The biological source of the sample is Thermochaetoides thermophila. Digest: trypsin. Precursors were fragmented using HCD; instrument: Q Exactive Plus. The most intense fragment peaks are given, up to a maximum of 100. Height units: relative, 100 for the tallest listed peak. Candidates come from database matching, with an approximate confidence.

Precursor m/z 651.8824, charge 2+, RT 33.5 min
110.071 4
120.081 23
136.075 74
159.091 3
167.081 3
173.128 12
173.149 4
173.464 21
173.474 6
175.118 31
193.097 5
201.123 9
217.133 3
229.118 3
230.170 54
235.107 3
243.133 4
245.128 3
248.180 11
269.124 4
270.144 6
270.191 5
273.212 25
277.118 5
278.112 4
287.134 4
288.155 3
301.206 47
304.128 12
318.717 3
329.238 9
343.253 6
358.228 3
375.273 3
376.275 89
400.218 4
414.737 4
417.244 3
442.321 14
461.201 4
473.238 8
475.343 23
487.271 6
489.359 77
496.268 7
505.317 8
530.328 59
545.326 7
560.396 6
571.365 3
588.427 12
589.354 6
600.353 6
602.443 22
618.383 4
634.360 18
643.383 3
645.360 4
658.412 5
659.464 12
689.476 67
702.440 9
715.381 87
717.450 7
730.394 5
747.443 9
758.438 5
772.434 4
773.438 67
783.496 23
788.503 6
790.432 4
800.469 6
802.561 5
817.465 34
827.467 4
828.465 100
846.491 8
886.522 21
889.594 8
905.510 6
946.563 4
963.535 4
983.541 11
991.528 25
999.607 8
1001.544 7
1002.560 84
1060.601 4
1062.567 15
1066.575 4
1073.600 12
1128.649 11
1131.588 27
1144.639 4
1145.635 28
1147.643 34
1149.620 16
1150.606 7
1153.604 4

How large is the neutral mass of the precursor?
Multiplying (m/z − 1.00728) by 2 gives a neutral mass of 1301.750 Da.

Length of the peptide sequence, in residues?
9 amino acid residues.

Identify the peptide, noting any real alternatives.
(tmt)-APFLDLLER
Confidence in the match: almost certain, 99%

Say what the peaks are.
- 175.12: y1
- 417.24: y3
- 530.33: y4
- 645.36: y5
- 758.44: y6
- 905.51: y7
- 1002.56: y8
- 301.21: b1
- 545.33: b3
- 658.41: b4
- 773.44: b5
- 886.52: b6
- 999.61: b7
- 1128.65: b8
- 287.13: y2-NH3
- 400.22: y3-NH3
- 273.21: a1
- 473.24: int. PFLD
- 120.08: immonium F
- 230.17: cleaved tag

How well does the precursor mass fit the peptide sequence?
Expected m/z 651.8846; deviation -3.4 ppm.

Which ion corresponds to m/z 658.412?
The peak at m/z 658.412 is b4: the first 4 residues (APFL), charge 1+.

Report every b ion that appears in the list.
b1, b3, b4, b5, b6, b7 and b8.